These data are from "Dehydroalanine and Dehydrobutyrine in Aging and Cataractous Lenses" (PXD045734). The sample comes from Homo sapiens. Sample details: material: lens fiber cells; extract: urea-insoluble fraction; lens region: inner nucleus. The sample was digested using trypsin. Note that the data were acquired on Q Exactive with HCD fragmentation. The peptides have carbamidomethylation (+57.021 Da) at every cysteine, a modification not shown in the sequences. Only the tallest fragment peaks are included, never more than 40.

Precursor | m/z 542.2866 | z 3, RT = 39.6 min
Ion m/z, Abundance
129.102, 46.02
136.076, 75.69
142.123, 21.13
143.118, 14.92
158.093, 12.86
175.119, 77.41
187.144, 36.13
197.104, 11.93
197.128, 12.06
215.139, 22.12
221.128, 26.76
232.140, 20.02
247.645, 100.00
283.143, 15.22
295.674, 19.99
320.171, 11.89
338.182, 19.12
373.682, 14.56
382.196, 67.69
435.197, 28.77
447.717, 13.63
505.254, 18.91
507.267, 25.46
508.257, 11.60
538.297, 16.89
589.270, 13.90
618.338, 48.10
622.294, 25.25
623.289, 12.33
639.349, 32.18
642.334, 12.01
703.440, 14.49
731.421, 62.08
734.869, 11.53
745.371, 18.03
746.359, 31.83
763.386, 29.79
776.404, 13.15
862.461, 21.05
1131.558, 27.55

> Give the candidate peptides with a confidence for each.
GRQYLLMPGDYRR
Confidence: secure, 98%

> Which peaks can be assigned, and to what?
136.076 Imm-Y; 158.093 y(1)-17; 175.119 y(1); 197.104 b(2)-17; 247.645 y(3)(2+); 320.171 internal-YR; 373.682 y(6)-17(2+); 382.196 y(6)(2+); 435.197 internal-DYR; 447.717 y(7)(2+); 505.254 b(4); 589.270 internal-PGDYR; 618.338 b(5); 642.334 y(10)(2+); 731.421 b(6); 745.371 y(6)-18; 746.359 y(6)-17; 763.386 y(6); 862.461 b(7); 1131.558 b(10)

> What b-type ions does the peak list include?
b4, b5, b6, b7 and b10.

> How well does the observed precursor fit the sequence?
That is an error of +4.7 ppm, since the calculated m/z is 542.2841.